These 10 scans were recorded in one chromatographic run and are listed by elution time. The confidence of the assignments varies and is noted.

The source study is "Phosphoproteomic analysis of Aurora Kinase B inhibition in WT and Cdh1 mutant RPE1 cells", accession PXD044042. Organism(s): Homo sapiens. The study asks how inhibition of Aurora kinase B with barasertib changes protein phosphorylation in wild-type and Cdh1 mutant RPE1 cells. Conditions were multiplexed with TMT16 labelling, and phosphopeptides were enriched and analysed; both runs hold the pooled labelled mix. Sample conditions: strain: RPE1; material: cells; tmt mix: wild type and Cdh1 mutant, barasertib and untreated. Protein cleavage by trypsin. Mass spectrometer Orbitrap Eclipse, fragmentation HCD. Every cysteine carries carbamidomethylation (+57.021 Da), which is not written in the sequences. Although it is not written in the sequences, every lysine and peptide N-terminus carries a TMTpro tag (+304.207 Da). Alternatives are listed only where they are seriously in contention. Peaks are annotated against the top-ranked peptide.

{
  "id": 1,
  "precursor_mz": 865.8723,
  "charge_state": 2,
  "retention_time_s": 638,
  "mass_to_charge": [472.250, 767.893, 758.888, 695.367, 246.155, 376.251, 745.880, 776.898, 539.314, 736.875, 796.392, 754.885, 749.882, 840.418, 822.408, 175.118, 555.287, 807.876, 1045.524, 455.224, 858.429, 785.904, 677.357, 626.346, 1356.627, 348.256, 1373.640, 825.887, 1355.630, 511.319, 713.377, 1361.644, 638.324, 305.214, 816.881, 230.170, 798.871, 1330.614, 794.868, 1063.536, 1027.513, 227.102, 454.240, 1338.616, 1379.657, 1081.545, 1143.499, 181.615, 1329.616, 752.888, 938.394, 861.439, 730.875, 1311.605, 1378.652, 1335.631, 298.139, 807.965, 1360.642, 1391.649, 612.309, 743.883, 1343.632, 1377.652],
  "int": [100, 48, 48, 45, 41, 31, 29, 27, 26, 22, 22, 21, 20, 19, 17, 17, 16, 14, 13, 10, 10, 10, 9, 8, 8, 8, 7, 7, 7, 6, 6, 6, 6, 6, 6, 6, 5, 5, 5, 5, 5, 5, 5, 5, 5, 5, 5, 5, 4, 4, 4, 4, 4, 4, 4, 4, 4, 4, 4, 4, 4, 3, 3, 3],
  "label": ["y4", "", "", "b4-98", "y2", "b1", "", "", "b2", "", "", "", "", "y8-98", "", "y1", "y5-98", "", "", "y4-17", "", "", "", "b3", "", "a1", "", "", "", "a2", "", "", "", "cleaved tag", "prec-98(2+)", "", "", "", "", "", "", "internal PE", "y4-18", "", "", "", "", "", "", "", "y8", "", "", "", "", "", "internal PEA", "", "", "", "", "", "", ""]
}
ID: AYSS[Phospho]PSTT[Phospho]PEAR
Posterior probability: 0.95
Close rivals: none

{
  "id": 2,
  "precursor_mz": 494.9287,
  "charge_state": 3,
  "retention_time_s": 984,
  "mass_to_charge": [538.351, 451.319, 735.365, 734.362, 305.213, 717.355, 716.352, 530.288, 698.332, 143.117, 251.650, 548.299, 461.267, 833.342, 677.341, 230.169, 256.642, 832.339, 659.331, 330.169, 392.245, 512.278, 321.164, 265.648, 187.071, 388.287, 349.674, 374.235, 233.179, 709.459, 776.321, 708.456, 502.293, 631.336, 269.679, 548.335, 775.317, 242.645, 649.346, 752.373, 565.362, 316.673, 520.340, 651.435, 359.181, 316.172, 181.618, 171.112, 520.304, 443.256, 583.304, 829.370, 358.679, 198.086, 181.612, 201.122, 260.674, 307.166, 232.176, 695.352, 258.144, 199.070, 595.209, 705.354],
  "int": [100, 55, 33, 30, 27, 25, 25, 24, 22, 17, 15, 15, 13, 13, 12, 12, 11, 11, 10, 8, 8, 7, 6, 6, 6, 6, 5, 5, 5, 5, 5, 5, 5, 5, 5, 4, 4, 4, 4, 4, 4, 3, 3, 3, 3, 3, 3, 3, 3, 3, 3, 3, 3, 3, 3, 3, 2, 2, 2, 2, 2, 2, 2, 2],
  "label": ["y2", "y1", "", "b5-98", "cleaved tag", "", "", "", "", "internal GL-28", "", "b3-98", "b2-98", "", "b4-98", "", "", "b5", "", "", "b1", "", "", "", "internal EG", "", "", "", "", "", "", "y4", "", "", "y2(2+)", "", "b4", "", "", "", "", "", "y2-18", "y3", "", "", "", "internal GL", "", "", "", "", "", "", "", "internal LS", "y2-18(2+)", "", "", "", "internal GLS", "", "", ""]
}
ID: SS[Phospho]SEGLSK
Posterior probability: 0.70
Close rivals: SSS[Phospho]EGLSK (confidence 0.25)

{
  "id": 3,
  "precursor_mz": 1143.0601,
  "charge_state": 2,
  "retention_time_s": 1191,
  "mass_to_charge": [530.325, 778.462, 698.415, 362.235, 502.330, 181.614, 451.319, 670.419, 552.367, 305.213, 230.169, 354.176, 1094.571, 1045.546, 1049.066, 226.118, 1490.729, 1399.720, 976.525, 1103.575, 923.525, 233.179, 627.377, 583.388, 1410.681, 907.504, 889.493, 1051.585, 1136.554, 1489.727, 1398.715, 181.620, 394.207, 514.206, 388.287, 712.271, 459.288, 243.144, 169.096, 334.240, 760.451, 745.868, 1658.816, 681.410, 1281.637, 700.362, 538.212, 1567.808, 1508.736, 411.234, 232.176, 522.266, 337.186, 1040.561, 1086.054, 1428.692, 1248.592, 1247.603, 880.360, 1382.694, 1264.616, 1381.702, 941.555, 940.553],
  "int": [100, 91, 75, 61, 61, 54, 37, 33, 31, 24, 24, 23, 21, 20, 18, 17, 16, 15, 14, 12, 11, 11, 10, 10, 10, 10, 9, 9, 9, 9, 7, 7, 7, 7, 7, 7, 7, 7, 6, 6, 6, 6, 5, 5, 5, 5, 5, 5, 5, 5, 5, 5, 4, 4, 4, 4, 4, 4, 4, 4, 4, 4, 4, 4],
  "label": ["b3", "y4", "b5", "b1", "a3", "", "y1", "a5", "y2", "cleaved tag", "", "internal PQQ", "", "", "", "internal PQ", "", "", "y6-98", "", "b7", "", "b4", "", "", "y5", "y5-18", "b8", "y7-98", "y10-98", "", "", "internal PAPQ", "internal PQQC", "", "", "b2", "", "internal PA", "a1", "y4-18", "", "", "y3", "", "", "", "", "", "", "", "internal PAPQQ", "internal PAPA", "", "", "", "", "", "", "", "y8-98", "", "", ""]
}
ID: GPAPAPQQCS[Phospho]EPETK
Posterior probability: 0.99
Close rivals: none

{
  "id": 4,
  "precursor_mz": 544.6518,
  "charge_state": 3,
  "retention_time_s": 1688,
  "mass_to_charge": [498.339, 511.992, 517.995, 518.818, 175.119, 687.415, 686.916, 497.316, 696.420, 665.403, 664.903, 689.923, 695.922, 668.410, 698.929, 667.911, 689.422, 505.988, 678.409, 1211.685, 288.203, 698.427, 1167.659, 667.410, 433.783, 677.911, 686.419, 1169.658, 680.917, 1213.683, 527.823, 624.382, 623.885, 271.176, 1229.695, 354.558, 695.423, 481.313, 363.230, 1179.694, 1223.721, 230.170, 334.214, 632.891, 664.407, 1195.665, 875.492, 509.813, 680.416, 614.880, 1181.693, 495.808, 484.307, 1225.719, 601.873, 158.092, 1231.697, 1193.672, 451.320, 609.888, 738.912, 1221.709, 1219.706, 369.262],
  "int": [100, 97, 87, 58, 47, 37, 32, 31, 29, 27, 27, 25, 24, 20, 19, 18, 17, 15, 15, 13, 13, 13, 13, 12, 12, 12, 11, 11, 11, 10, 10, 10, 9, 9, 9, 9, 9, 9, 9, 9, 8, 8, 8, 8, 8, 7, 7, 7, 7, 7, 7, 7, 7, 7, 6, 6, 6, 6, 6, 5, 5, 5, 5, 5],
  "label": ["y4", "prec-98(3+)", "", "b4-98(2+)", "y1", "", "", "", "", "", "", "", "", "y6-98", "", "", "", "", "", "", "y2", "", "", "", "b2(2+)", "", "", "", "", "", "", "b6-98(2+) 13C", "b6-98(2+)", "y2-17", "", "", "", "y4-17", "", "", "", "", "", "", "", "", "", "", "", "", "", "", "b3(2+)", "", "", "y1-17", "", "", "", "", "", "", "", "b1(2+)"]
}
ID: KETS[Phospho]PLLR
Posterior probability: 0.98
Close rivals: none

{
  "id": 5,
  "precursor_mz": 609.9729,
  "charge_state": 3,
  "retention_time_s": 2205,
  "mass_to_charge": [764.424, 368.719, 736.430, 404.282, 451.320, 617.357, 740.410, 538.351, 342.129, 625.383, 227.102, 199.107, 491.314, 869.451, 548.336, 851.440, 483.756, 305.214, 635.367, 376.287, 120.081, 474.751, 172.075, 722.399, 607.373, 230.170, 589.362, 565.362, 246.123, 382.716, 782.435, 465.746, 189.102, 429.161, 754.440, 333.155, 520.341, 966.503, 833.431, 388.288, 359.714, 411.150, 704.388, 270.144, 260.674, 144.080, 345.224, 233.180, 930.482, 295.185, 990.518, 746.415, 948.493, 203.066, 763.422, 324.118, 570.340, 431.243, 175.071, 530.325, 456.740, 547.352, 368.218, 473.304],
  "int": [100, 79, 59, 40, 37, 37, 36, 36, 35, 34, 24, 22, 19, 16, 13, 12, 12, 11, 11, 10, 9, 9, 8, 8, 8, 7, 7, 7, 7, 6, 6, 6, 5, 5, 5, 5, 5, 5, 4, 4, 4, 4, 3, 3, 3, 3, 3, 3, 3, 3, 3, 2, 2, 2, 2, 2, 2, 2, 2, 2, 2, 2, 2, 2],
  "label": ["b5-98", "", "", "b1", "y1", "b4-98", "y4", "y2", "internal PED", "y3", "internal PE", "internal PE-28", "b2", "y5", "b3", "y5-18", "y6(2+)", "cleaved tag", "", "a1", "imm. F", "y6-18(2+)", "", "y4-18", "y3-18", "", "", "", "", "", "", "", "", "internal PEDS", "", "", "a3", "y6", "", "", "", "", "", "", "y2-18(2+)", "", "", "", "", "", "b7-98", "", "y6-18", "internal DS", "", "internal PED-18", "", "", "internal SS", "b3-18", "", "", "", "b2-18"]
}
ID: VSGS[Phospho]FPEDSSK
Posterior probability: 0.99
Close rivals: none

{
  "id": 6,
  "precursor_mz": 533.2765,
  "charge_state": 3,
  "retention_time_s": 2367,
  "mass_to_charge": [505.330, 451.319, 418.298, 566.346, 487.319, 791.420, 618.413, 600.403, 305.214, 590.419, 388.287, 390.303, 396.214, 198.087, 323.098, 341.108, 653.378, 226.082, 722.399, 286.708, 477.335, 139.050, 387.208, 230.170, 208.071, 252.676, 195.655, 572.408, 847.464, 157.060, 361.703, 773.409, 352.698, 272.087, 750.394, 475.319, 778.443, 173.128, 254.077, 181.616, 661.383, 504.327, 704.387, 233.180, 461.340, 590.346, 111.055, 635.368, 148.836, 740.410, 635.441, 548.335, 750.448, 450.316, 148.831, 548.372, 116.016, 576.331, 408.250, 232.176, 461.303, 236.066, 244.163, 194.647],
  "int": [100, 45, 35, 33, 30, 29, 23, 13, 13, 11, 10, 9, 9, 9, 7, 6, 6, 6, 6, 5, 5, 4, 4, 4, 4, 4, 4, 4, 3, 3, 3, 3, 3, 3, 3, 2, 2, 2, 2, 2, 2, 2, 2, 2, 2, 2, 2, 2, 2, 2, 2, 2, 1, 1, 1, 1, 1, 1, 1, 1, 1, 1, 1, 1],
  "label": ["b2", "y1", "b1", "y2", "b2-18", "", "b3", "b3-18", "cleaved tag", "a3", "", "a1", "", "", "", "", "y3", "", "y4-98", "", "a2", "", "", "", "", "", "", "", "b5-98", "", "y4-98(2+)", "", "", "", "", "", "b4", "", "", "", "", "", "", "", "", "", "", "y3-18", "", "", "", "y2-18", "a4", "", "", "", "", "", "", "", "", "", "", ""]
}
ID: ISICS[Phospho]SDK
Posterior probability: 0.90
Close rivals: ISICSS[Phospho]DK (confidence 0.05)

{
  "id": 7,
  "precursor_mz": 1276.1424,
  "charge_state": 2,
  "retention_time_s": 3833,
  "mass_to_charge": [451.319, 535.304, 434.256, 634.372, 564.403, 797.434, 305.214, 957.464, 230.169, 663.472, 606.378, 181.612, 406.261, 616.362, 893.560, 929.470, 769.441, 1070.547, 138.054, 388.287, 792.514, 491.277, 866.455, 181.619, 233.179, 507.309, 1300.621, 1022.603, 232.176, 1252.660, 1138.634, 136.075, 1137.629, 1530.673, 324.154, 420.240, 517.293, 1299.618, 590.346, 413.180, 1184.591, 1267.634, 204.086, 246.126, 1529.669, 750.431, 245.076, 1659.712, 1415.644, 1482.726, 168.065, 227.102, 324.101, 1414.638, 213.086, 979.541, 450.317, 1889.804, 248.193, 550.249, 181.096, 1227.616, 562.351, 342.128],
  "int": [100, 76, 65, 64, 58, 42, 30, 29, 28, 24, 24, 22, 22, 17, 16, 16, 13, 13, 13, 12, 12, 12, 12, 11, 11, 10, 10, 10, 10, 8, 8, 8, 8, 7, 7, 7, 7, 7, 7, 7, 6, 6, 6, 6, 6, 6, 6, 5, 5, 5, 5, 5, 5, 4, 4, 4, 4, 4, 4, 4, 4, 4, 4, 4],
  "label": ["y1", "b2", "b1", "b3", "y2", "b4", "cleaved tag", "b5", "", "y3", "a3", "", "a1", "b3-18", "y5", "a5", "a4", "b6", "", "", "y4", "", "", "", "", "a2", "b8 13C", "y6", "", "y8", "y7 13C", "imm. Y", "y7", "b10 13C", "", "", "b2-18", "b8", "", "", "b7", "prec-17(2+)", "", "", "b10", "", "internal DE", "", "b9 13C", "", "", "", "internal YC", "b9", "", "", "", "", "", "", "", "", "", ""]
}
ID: ETVYCLNDDDETEVLK
Posterior probability: 0.99
Close rivals: none

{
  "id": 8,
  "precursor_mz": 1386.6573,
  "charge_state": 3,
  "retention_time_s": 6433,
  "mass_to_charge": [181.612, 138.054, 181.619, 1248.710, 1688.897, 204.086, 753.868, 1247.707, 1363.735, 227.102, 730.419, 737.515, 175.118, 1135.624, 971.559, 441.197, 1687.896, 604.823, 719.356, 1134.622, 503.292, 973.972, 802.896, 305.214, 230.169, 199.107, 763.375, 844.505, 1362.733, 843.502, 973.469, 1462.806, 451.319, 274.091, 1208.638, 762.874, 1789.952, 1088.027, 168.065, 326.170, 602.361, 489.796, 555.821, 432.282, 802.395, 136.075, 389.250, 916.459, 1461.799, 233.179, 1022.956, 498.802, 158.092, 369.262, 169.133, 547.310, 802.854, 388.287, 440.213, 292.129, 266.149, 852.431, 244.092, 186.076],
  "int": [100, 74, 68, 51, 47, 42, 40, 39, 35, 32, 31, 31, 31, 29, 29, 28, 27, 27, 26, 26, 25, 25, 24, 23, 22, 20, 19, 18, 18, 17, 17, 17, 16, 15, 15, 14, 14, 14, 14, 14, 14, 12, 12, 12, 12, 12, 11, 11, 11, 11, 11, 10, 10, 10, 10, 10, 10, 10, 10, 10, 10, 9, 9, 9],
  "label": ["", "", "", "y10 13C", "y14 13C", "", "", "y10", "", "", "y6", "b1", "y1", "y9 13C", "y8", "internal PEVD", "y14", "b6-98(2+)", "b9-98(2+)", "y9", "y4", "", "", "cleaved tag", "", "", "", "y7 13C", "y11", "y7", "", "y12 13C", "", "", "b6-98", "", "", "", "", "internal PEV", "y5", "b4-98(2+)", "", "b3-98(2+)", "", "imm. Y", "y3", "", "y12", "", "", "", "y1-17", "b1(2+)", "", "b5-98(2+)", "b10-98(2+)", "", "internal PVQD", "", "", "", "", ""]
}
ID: KGS[Phospho]DDDGGDS[Phospho]PVQDIDTPEVDLYQLQVNTLR
Posterior probability: 0.65
Close rivals: KGS[Phospho]DDDGGDSPVQDIDT[Phospho]PEVDLYQLQVNTLR (confidence 0.35)

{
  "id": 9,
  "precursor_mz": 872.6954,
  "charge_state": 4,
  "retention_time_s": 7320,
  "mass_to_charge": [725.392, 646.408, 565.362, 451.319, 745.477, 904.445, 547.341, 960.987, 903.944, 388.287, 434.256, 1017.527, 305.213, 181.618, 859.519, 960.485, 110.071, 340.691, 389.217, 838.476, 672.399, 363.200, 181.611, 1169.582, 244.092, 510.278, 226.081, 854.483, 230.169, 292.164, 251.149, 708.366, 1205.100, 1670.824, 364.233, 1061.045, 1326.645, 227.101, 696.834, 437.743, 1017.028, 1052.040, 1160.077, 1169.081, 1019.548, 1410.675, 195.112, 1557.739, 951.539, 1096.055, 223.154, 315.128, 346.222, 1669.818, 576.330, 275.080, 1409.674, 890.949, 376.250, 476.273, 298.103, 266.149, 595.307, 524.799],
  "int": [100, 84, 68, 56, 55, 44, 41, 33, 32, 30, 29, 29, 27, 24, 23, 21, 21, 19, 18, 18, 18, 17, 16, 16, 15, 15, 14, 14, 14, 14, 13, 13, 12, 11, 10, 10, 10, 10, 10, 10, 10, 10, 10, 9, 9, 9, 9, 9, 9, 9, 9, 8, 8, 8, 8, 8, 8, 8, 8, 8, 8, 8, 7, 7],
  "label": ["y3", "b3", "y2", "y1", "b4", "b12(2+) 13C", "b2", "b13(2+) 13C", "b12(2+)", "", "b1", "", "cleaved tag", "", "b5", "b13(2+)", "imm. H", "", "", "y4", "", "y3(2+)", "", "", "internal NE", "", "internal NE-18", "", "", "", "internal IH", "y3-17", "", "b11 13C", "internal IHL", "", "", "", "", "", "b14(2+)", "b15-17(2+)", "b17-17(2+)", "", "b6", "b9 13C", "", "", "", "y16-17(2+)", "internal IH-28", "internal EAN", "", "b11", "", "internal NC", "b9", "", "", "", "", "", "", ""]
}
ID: ELVVNCCTEFIHLISSEANEICNK
Posterior probability: 0.99
Close rivals: none

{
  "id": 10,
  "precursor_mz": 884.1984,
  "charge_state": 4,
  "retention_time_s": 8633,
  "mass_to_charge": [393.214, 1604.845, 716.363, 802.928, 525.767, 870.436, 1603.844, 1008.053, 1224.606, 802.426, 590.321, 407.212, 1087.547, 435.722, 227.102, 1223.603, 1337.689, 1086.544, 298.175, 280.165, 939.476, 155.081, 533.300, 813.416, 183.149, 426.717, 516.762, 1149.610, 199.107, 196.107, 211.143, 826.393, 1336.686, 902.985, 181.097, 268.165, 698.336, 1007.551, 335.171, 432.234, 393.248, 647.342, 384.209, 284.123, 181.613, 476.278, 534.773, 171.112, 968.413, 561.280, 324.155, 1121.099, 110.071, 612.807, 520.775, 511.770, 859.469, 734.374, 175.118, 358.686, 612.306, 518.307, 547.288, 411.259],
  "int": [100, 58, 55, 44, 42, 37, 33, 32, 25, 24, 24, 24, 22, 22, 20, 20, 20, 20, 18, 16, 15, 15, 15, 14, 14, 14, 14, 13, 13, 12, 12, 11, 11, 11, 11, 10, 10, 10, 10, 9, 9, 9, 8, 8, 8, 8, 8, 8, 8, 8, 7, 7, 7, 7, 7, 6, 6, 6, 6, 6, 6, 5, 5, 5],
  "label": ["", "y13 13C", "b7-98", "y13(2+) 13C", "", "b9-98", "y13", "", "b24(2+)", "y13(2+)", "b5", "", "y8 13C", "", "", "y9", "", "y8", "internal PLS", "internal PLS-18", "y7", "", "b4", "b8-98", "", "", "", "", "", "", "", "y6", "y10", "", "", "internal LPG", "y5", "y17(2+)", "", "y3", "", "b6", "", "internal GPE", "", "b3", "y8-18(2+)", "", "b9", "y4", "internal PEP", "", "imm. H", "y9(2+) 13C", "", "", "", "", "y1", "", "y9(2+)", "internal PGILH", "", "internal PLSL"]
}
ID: GGGGGGS[Phospho]PGPTAGPEPLSLPGILHFIQHEWAR
Posterior probability: 0.99
Close rivals: none